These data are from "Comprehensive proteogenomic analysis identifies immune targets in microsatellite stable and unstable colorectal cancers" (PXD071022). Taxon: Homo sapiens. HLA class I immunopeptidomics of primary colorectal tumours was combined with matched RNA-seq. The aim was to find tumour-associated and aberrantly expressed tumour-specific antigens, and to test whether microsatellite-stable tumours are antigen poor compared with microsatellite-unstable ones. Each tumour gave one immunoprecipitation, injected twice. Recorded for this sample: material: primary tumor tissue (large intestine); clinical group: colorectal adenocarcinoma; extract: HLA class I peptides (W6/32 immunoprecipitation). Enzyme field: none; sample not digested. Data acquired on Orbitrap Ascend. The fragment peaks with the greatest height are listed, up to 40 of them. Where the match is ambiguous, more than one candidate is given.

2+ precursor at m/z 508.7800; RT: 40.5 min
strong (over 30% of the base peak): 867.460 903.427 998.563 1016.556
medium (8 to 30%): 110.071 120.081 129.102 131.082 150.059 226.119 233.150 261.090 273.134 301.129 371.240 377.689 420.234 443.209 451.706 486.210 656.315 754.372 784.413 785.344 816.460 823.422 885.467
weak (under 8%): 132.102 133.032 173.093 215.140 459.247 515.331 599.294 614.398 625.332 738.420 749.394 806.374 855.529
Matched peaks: 132.102: y1, 233.150: y2, 301.129: b2, 486.210: b4, 599.294: b5, 656.315: b6, 784.413: b7, 885.467: b8, 215.140: y2-H2O, 273.134: a2, 1016.556: p, 110.071: immonium H
Top hit: HYANIGKTL
Chance of being right: 0.99
Molecular formula: C46H73N13O13; Mass error: +0.4 ppm; Share of listed intensity explained: 28%; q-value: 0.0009; Precursor neutral mass: 1015.545 Da
Another precursor seems to contribute: LPQKGDVEM, 2+, precursor 508.76. Ions: 150.059: y1, 738.420: b7, 806.374: y7, 867.460: b8, 903.427: y8